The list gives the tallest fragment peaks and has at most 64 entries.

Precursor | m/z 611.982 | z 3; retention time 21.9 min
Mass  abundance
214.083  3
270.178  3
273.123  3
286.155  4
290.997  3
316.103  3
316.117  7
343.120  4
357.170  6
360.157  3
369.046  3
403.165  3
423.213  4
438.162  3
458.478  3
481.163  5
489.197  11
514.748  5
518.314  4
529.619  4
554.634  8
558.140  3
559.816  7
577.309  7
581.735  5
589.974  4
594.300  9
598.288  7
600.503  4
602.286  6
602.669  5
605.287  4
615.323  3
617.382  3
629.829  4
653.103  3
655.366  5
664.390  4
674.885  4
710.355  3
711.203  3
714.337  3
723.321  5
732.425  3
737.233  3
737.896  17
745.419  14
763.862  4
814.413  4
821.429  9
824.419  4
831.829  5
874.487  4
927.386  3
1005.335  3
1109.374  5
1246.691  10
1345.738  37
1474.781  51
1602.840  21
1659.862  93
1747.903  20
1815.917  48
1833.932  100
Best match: SSGQEVQSSAKEVTQLR
Certainty: likely
Measured neutral mass: 1832.924 Da
Marked peaks:
1833.932,p
1659.862,y15
1474.781,y13
1345.738,y12
1602.840,y14
737.896,y13++
745.419,y6
489.197,b5
1246.691,y11
821.429,y15-H2O++
559.816,y10++
343.120,b4-NH3
615.323,y11-NH3++
360.157,b4
214.083,b3-H2O

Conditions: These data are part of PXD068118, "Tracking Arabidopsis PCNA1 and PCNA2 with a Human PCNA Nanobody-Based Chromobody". The sample was obtained from Arabidopsis thaliana. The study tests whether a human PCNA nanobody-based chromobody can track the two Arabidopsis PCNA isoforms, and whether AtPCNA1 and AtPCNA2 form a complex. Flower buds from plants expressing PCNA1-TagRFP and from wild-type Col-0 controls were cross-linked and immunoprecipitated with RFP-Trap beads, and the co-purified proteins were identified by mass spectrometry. The sample: material: flower buds; treatment: pull-down with RFP-Trap; extract: formaldehyde cross-linked RFP-Trap immunoprecipitate. Proteins were proteolysed with trypsin. The spectra were recorded on timsTOF Pro 2.